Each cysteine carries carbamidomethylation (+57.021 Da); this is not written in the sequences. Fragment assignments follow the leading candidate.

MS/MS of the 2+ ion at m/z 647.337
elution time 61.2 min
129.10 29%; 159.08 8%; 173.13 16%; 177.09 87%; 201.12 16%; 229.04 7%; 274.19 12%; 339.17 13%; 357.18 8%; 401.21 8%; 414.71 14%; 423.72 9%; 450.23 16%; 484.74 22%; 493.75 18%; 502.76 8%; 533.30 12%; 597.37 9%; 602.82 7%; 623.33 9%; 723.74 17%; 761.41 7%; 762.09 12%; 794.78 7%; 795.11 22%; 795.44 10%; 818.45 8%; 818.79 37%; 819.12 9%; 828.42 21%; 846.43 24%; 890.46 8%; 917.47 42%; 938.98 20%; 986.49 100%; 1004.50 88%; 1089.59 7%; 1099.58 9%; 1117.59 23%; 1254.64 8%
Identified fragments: y2 +SA = 177.09, b4 = 533.30, b7 +DPT = 846.43, b7++ = 423.72, b8 +A = 917.47, b9 +S = 1004.50, b9++ = 502.76, b10 +I = 1117.59, b11++ +S = 602.82, y2-H2O = 159.08, b7-H2O = 828.42, b7-H2O++ = 414.71, b8-H2O++ = 450.23, b9-H2O = 986.49, b9-H2O++ = 493.75, b10-H2O = 1099.58, a10 = 1089.59, internal-SI-CO = 173.13, internal-SI = 201.12, internal-QLD = 357.18
Suggested sequence: KYQLDPTASISA
Match probability: 99%
Other contenders: none
Elemental formula: C57H92N14O20; Observed mass: 1292.659 Da; Stretches of unproven order: K1-L4, D5-T7

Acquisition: Sample species: Homo sapiens. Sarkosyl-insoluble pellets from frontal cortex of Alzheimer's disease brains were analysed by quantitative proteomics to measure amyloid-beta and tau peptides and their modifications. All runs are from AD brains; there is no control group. Conditions of this sample: material: frontal cortex; clinical group: Alzheimer's disease. Enzyme used for proteolysis: Lys-N. Mass spectrometer: Orbitrap Eclipse. Fragmentation method: HCD.